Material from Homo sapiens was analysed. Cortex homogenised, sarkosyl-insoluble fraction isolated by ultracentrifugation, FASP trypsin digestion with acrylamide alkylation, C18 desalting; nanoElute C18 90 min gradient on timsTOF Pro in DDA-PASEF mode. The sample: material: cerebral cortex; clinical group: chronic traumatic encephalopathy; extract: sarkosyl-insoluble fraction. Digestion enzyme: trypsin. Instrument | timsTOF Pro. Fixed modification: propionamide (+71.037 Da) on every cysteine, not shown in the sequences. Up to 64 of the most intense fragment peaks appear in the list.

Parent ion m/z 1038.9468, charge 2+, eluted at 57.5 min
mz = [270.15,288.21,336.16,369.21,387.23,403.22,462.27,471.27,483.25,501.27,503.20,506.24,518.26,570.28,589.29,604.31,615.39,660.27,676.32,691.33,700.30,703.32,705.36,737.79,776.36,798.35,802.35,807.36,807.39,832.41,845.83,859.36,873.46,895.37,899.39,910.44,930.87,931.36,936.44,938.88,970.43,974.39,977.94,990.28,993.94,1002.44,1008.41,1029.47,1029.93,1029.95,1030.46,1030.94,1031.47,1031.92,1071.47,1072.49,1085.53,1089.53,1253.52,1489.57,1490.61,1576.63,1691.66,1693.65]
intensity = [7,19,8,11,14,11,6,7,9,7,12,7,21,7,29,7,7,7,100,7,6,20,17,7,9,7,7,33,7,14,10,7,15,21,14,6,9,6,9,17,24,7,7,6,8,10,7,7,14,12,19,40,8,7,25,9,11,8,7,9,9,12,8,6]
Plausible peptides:
  SISVNSDCETYMSADDLR (0.99)
Modifications: only the fixed ones | Monoisotopic mass: 2075.8776 Da | Precursor mass error: +0.7 ppm | Intensity explained: 53% | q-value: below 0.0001 | Protein's organism: Homo sapiens | Cleavage: one end was not made by the enzyme
Annotation: 288.21 [y2], 403.22 [y3], 518.26 [y4], 589.29 [y5], 676.32 [y6], 807.36 [y7], 970.43 [y8], 1071.47 [y9], 1489.57 [y12], 1576.63 [y13], 845.83 [y14^2+], 895.37 [y15^2+], 938.88 [y16^2+], 387.23 [b4], 501.27 [b5], 703.32 [b7], 270.15 [b3-18], 369.21 [b4-18], 483.25 [b5-18], 570.28 [b6-18], 859.36 [b8-18], 1253.52 [b11-17], 1029.93 [precursor-18^2+]